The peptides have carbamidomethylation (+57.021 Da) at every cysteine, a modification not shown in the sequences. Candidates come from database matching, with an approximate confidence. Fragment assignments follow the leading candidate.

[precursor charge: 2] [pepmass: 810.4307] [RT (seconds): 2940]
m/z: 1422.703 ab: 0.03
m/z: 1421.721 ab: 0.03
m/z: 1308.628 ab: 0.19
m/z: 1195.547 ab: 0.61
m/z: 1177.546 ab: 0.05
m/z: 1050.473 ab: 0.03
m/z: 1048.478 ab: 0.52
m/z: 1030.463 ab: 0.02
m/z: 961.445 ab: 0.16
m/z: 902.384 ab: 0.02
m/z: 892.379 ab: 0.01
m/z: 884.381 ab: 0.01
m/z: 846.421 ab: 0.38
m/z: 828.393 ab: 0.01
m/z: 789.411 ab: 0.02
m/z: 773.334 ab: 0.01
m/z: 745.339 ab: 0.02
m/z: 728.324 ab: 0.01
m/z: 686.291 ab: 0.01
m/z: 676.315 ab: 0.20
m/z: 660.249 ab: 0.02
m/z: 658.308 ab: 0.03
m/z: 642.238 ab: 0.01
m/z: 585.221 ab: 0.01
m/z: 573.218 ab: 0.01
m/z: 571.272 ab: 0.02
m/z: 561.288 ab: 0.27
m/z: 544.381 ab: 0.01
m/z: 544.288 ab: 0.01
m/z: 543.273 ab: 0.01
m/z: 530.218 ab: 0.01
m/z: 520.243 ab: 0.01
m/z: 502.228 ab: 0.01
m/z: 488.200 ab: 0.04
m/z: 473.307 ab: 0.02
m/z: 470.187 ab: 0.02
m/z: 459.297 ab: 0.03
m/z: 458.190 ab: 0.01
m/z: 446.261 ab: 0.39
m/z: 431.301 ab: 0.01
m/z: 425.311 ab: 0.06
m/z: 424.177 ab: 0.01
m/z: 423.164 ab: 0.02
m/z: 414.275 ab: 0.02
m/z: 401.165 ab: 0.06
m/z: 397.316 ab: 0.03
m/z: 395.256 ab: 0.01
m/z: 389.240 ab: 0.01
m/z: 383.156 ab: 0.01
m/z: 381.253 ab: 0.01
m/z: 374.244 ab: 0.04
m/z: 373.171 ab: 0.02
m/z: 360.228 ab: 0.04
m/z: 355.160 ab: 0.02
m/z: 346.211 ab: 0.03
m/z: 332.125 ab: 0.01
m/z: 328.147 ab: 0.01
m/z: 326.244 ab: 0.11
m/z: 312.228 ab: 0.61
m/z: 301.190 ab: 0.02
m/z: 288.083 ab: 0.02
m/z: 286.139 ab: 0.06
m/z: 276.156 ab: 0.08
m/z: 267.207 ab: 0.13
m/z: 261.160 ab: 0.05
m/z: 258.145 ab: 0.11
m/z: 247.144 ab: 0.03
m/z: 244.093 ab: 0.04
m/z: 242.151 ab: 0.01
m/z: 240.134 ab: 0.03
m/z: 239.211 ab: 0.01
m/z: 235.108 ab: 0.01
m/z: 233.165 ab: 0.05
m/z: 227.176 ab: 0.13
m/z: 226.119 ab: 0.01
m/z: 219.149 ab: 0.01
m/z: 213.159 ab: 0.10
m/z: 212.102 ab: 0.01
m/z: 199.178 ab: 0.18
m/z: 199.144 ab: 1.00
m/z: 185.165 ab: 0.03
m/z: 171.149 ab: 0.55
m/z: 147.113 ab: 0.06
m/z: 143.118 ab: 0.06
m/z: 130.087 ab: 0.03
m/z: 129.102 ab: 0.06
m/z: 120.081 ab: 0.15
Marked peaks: 120.081 = immonium F, 129.102 = y1-H2O+, 130.087 = y1-NH3+, 147.113 = y1+, 171.149 = a2+, 185.165 = internal-VL-CO, 199.144 = b2+, 213.159 = internal-VL, 227.176 = internal-LL, 233.165 = internal-LF-CO, 235.108 = internal-FS, 258.145 = y2-H2O+, 261.160 = internal-LF, 276.156 = y2+, 286.139 = internal-DGL, 288.083 = internal-DDG, 312.228 = b3+, 326.244 = internal-VLL, 373.171 = internal-SDGL, 374.244 = internal-LLF, 389.240 = y3+, 397.316 = a4+, 401.165 = internal-DGLD, 425.311 = b4+, 446.261 = y4+, 543.273 = y5-H2O+, 561.288 = y5+, 658.308 = y6-H2O+, 676.315 = y6+, 846.421 = y8+, 961.445 = y9+, 1030.463 = y10-H2O+, 1048.478 = y10+, 1177.546 = y11-H2O+, 1195.547 = y11+, 1308.628 = y12+, 1421.721 = y13+
Shortlist:
  VVLLFSDGLDDGIEK - 0.99
Modifications: none; Calculated monoisotopic mass: 1618.8454 Da; Precursor mass error: +0.9 ppm; Matched intensity: 84%; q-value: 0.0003; From protein: Collagen alpha-6(VI) chain (Col6a6, Q8C6K9); Location: 1297-1311; Protein's organism: Mus musculus; Residues whose order the peaks leave open: G8-L9

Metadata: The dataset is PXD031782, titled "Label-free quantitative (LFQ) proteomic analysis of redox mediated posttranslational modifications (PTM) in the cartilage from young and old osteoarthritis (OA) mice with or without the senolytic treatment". Taxonomy: Mus musculus. Sample details: strain: C57BL/6; material: knee joint cartilage; health: osteoarthritis (anterior cruciate ligament transection). Proteins were subjected to digestion with trypsin. The instrument in this experiment was Q Exactive HF.